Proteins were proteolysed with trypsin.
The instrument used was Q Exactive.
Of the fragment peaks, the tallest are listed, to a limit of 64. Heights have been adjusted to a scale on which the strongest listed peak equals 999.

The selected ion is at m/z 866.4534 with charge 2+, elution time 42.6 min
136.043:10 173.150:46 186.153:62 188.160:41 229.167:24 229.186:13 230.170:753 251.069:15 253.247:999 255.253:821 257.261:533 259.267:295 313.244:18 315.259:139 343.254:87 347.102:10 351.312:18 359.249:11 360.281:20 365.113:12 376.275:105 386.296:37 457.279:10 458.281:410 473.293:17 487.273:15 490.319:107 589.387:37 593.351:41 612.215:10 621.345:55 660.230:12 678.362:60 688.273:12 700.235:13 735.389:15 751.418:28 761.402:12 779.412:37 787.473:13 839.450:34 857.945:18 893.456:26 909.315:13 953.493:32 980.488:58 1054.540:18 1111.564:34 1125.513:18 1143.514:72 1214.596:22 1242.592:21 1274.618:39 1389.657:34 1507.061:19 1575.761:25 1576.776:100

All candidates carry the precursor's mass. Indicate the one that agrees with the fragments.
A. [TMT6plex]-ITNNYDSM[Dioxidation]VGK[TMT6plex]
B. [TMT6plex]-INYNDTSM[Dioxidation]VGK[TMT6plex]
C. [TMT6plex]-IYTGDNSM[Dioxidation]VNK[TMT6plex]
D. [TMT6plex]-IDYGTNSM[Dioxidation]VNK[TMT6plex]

The answer is D, [TMT6plex]-IDYGTNSM[Dioxidation]VNK[TMT6plex]. A count of matched b and y ions gives 3 for A, 3 for B, 12 for C and 18 for D.

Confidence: fairly high
Annotation: 230.17 = whole tag | 315.26 = a1 | 343.25 = b1 | 347.10 = internal NSM[Dioxidation]-H2O | 359.25 = y1-NH3 | 365.11 = internal NSM[Dioxidation] | 376.28 = y1 | 458.28 = b2 | 473.29 = y2-NH3 | 490.32 = y2 | 589.39 = y3 | 593.35 = a3 | 621.35 = b3 | 678.36 = b4 | 735.39 = y4-NH3 | 751.42 = a5 | 761.40 = b5-H2O | 779.41 = b5 | 839.45 = y5 | 857.95 = precursor-NH3(2+) | 893.46 = b6 | 953.49 = y6 | 980.49 = b7 | 1054.54 = y7 | 1111.56 = y8 | 1125.51 = b8-H2O | 1143.51 = b8 | 1214.60 = a9 | 1242.59 = b9 | 1274.62 = y9 | 1389.66 = y10